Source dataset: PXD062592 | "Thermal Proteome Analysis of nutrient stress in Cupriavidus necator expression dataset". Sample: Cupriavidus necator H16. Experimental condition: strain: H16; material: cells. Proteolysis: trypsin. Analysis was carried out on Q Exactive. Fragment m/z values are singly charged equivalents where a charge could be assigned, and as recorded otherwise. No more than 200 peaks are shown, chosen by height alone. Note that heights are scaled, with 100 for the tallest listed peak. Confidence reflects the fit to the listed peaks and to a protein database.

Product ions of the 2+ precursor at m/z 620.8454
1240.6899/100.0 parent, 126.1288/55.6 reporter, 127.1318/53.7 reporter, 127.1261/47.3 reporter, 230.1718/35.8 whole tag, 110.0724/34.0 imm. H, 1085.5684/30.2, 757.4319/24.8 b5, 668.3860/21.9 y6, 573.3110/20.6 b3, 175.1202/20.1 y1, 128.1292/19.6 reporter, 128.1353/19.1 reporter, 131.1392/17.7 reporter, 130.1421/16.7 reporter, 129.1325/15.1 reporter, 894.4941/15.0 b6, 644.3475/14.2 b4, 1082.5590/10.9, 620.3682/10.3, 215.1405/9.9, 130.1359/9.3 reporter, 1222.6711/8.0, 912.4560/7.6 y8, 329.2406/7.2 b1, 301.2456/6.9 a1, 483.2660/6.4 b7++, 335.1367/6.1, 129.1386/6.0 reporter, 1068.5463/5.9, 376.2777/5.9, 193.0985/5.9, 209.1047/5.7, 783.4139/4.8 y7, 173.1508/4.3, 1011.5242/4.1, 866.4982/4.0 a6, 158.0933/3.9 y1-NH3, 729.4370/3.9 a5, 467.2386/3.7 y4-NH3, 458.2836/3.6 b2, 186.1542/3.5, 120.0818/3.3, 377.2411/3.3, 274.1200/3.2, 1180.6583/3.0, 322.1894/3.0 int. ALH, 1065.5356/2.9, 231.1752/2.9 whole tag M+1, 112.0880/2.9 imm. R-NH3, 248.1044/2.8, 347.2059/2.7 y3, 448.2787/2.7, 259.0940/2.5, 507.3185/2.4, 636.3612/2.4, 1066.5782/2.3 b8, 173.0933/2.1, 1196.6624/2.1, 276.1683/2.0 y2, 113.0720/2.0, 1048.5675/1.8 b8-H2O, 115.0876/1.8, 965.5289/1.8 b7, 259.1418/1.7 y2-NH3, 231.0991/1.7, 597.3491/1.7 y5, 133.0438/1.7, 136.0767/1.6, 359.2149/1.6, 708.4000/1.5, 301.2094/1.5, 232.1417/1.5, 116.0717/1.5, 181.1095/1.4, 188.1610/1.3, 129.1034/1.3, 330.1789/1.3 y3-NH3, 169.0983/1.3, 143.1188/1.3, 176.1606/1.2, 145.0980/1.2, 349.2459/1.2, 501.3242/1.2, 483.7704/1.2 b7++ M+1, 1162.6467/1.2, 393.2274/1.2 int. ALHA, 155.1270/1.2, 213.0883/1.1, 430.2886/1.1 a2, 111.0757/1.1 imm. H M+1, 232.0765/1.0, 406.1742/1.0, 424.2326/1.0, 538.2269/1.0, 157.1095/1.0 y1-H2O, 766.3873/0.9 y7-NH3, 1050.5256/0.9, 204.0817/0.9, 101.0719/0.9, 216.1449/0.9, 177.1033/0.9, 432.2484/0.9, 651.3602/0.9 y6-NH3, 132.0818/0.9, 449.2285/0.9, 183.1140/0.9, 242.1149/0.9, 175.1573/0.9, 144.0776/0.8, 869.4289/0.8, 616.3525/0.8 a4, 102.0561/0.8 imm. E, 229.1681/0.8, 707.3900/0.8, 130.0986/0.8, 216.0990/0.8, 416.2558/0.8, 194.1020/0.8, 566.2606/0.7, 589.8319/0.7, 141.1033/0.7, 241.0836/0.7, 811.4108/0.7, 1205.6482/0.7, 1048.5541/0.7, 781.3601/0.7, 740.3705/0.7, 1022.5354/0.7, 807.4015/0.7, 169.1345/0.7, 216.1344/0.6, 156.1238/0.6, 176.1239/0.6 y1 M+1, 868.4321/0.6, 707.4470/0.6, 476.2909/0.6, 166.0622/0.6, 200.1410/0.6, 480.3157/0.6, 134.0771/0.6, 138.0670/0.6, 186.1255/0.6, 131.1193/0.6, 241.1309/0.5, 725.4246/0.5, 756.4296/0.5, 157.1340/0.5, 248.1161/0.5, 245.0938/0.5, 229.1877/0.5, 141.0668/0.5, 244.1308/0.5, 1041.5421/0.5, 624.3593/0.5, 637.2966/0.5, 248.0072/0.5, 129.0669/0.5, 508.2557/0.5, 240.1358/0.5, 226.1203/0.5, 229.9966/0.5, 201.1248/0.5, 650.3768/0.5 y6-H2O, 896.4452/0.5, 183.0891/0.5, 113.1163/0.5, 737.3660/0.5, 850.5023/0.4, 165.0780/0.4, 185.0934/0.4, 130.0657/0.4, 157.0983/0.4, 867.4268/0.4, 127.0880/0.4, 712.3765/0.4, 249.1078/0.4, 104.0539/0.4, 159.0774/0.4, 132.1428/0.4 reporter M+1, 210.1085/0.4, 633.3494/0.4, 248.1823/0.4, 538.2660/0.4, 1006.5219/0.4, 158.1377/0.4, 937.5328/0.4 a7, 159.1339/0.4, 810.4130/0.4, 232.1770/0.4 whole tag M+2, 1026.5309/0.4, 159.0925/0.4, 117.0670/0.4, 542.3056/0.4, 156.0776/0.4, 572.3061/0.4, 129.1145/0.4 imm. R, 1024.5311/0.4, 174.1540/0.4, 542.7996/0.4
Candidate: [+229.1629]-VEDALHATR [confident]
Mods: a TMT 6/10/11-plex tag on the N-terminus | Calculated mass: 1239.6774 Da | Backbone bonds with an ion: 8 of 8 | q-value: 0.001 | Organism: Cupriavidus necator | Observed mass: 1239.676 Da